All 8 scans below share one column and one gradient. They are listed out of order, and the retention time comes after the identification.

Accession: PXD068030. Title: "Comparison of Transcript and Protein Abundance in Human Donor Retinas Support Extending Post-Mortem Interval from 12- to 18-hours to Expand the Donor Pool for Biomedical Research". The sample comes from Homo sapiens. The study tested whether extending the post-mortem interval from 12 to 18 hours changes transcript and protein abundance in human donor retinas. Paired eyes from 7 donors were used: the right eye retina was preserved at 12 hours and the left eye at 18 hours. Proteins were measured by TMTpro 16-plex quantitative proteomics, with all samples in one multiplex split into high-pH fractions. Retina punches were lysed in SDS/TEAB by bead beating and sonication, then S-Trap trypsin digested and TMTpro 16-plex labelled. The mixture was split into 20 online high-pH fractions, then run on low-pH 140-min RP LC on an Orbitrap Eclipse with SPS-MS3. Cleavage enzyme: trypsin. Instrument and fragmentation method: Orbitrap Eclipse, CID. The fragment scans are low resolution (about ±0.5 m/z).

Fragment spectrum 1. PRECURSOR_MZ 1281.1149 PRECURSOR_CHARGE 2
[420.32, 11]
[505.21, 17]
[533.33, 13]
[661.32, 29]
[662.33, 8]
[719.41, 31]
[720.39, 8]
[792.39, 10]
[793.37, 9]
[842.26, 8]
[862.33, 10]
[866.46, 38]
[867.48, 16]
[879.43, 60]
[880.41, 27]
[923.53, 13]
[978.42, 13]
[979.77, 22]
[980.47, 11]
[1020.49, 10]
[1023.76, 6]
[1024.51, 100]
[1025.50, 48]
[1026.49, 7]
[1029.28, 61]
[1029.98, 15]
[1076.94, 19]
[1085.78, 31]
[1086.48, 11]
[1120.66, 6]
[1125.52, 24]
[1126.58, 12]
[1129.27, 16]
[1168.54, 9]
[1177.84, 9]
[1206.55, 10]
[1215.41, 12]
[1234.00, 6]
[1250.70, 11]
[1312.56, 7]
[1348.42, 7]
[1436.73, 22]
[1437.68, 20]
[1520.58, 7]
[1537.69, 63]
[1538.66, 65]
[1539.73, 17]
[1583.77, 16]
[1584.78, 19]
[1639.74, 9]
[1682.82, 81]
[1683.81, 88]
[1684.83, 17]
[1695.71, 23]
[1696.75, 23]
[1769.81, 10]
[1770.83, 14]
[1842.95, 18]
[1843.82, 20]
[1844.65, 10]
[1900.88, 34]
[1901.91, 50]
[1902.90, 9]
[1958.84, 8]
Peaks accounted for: b1 at 420.32, y5 at 505.21, b2 at 533.33, y7 at 661.32, y7+i at 662.33, b3 at 719.41, b3+i at 720.39, y8 at 792.39, y9-NH3 at 862.33, b4 at 866.46, b4+i at 867.48, y9 at 879.43, y9+i at 880.41, b5 at 923.53, y10 at 978.42, b6 at 1024.51, b6+i at 1025.50, y11 at 1125.52, y11+i at 1126.58, b8 at 1250.70, b10 at 1436.73, b10+i at 1437.68, y15-NH3 at 1520.58, y15 at 1537.69, y15+i at 1538.66, b11 at 1583.77, b11+i at 1584.78, b12 at 1682.82, b12+i at 1683.81, y17 at 1695.71, y17+i at 1696.75, b13 at 1769.81, y18 at 1842.95, y18+i at 1843.82, b14 at 1900.88
Best hit: [TMTpro]-DIWFGTPEGEFVSMGVISDGN - very strong
RT: 112.0 min

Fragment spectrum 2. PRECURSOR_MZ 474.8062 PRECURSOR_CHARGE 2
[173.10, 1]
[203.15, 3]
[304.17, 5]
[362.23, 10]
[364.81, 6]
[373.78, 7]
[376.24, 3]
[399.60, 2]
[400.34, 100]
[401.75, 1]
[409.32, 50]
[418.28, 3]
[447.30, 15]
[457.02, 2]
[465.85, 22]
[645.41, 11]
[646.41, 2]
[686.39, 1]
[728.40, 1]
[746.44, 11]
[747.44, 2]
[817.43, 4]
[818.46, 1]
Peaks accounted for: y2 at 203.15, y3 at 304.17, b1 at 418.28, p-H2O²⁺ at 465.85, b4 at 645.41, b4+i at 646.41, b5-H2O at 728.40, b5 at 746.44, b5+i at 747.44, b6 at 817.43, b6+i at 818.46
Best hit: [TMTpro]-LAGVTAL - very strong
RT: 70.9 min

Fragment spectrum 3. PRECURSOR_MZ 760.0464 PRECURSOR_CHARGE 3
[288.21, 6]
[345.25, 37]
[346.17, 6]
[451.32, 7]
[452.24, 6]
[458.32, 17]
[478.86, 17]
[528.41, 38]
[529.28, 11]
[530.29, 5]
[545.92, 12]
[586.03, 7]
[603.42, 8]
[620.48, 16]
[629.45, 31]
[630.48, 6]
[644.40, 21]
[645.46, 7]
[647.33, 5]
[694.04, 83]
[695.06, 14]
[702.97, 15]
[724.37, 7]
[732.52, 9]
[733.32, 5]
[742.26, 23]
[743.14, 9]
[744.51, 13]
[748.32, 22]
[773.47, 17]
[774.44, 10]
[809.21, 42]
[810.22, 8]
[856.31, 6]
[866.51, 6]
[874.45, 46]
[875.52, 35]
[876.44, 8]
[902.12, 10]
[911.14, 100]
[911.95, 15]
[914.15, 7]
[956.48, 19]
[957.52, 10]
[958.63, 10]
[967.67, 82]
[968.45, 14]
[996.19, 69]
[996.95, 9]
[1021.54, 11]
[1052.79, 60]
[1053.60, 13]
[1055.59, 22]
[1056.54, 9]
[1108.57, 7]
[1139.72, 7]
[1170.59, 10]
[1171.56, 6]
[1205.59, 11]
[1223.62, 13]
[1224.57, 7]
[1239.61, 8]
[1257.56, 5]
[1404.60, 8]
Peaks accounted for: y2 at 288.21, y3 at 345.25, y4 at 458.32, b5²⁺ at 478.86, b6²⁺ at 528.41, y10-H2O²⁺ at 545.92, y11-H2O²⁺ at 603.42, b8-H2O²⁺ at 620.48, b8²⁺ at 629.45, y6 at 644.40, y6+i at 645.46, b9-H2O²⁺ at 694.04, b9²⁺ at 702.97, b10-H2O²⁺ at 744.51, y7 at 773.47, y7+i at 774.44, b12-H2O²⁺ at 866.51, y8 at 874.45, b13-H2O²⁺ at 902.12, b13²⁺ at 911.14, y16²⁺ at 914.15, b5 at 956.48, b5+i at 957.52, b14²⁺ at 967.67, b15²⁺ at 996.19, y9 at 1021.54, b16²⁺ at 1052.79, b6 at 1055.59, b6+i at 1056.54, y10 at 1108.57, b7 at 1170.59, b7+i at 1171.56, y11-H2O at 1205.59, y11 at 1223.62, y11+i at 1224.57, b8-H2O at 1239.61, b8 at 1257.56, b9 at 1404.60
Best hit: [TMTpro]-M[Oxidation]LEDFVDSFTEDALGLR - very strong
RT: 113.5 min

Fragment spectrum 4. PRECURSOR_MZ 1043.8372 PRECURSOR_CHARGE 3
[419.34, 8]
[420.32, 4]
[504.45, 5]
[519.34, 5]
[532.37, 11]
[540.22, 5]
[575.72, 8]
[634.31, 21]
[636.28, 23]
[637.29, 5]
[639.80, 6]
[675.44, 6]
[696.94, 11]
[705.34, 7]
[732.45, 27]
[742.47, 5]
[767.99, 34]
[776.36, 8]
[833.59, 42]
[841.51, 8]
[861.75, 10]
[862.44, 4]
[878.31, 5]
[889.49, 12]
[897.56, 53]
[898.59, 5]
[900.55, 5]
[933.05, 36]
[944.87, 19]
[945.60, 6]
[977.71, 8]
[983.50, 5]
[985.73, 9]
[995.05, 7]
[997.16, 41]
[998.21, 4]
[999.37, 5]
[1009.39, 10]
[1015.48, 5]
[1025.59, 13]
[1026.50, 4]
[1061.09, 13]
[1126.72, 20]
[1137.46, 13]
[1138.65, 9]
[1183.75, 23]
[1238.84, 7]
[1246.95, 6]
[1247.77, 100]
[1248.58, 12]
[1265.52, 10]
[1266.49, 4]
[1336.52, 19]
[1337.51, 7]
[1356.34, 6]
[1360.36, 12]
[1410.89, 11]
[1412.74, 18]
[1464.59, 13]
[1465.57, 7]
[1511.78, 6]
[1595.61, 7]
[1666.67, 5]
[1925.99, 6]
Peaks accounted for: b1 at 419.34, b7²⁺ at 540.22, b8²⁺ at 575.72, y5 at 636.28, y5+i at 637.29, b9²⁺ at 639.80, b10²⁺ at 696.94, b11²⁺ at 732.45, b12²⁺ at 767.99, b13²⁺ at 833.59, b14²⁺ at 861.75, y7 at 878.31, b15²⁺ at 897.56, b16²⁺ at 933.05, b17²⁺ at 997.16, y8 at 1009.39, b18²⁺ at 1025.59, b19²⁺ at 1061.09, b20²⁺ at 1126.72, y10 at 1137.46, y10+i at 1138.65, b21²⁺ at 1183.75, b22²⁺ at 1247.77, y11 at 1265.52, y11+i at 1266.49, y12 at 1336.52, y12+i at 1337.51, y26²⁺ at 1356.34, b24²⁺ at 1360.36, b25²⁺ at 1410.89, y14 at 1464.59, y14+i at 1465.57, y15 at 1595.61, y16 at 1666.67
Best hit: [TMTpro]-NPHVQQAAQNAAMGAAQGAMNQPQTQY - very strong
RT: 58.0 min

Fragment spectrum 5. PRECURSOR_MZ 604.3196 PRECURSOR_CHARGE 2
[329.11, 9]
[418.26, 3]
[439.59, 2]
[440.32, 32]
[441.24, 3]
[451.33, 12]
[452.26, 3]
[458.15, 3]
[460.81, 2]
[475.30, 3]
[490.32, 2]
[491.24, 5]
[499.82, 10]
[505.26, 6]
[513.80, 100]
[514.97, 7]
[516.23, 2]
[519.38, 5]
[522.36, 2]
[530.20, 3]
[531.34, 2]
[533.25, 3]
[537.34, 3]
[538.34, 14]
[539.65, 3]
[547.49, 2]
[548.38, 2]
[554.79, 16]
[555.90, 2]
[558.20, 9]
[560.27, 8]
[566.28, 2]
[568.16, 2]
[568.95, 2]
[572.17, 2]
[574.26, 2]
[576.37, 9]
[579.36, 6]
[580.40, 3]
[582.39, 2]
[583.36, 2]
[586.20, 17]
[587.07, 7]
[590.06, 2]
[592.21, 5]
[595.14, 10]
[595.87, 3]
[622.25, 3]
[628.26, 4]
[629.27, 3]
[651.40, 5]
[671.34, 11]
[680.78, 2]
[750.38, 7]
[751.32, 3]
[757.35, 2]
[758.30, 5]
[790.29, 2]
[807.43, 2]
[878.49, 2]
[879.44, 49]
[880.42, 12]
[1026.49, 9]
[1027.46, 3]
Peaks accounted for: y2 at 329.11, b1 at 418.26, y3 at 458.15, b2 at 475.30, y4 at 586.20, y4+i at 587.07, p-H2O²⁺ at 595.14, b3 at 622.25, b4 at 750.38, b4+i at 751.32, b5 at 879.44, b5+i at 880.42, b6 at 1026.49, b6+i at 1027.46
Best hit: [TMTpro]-LGFQEFY - very strong
RT: 87.2 min

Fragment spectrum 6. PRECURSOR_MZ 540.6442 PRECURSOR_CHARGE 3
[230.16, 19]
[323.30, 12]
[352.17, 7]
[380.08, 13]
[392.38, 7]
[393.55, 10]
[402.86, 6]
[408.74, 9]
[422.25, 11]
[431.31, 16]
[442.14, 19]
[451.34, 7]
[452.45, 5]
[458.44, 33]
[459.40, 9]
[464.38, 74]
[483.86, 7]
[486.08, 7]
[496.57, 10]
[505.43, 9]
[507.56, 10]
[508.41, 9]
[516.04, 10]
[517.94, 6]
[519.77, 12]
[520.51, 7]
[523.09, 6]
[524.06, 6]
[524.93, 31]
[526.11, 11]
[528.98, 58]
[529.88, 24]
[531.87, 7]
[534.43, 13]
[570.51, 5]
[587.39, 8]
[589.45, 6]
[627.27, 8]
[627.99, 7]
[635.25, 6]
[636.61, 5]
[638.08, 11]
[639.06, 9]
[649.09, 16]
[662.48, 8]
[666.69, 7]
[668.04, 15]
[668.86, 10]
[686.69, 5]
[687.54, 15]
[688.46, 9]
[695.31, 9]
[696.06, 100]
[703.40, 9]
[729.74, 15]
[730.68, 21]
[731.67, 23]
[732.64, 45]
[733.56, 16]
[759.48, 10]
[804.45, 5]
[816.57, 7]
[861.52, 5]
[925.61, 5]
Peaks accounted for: y2 at 230.16, b3²⁺ at 352.17, b4²⁺ at 402.86, y5²⁺ at 408.74, b5-H2O²⁺ at 422.25, b5²⁺ at 431.31, b1 at 442.14, b7³⁺ at 464.38, b2 at 589.45, y3 at 662.48, b7²⁺ at 696.06, b3 at 703.40, y4 at 759.48, b4 at 804.45, y5 at 816.57, b5 at 861.52
Best hit: [TMTpro]-HFNTGPK[TMTpro]PN - very strong
RT: 30.3 min

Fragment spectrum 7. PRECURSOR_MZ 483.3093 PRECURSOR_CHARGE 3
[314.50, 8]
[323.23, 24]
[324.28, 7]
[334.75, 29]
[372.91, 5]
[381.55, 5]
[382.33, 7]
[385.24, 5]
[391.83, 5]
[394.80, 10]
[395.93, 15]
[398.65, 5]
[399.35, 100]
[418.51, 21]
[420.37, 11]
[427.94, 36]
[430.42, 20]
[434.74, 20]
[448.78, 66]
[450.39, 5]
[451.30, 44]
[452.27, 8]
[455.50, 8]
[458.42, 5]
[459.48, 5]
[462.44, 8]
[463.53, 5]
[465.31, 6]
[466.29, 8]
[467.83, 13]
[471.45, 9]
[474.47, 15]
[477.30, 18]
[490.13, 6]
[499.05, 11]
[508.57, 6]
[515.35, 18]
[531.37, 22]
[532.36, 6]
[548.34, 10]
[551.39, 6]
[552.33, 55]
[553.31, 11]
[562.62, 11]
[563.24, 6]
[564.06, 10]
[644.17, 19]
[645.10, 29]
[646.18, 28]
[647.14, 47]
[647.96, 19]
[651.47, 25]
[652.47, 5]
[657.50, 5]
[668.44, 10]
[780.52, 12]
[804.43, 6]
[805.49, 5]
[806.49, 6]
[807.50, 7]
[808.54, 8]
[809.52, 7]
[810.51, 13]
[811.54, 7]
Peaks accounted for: b3²⁺ at 334.75, b4²⁺ at 399.35, b5²⁺ at 448.78, y1 at 451.30, y1+i at 452.27, y5²⁺ at 459.48, b2 at 531.37, b2+i at 532.36, y2 at 552.33, y2+i at 553.31, y3 at 651.47, y3+i at 652.47, b3 at 668.44, y4 at 780.52
Best hit: [TMTpro]-LIHEVTK[TMTpro] - strong
RT: 45.1 min

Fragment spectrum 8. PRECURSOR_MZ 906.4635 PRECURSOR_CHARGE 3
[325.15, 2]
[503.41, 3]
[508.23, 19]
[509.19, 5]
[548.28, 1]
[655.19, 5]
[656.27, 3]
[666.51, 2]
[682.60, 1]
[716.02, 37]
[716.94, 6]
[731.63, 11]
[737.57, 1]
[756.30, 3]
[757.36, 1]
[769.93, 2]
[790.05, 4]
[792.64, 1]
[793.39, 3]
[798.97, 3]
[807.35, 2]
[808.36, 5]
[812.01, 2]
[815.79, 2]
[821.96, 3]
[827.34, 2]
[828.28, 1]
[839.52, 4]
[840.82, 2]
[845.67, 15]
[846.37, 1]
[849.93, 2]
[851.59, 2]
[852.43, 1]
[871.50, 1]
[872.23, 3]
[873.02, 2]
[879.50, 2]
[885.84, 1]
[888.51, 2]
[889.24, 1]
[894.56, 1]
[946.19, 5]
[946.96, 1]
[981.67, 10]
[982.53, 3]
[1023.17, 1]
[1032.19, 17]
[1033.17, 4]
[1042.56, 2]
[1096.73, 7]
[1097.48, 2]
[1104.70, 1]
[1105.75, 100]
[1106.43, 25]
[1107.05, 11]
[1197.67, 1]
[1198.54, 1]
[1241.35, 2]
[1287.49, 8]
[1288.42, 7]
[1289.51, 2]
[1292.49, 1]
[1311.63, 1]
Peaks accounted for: b6²⁺ at 503.41, y5 at 508.23, y5+i at 509.19, y6 at 655.19, y6+i at 656.27, b11²⁺ at 716.02, y7 at 756.30, y7+i at 757.36, b15²⁺ at 946.19, b16²⁺ at 981.67, b17²⁺ at 1032.19, b18-H2O²⁺ at 1096.73, b18²⁺ at 1105.75, y12 at 1287.49, y12+i at 1288.42
Best hit: [TMTpro]-ETVSQRPGATVPTDFATFPSSAF - very strong
RT: 80.4 min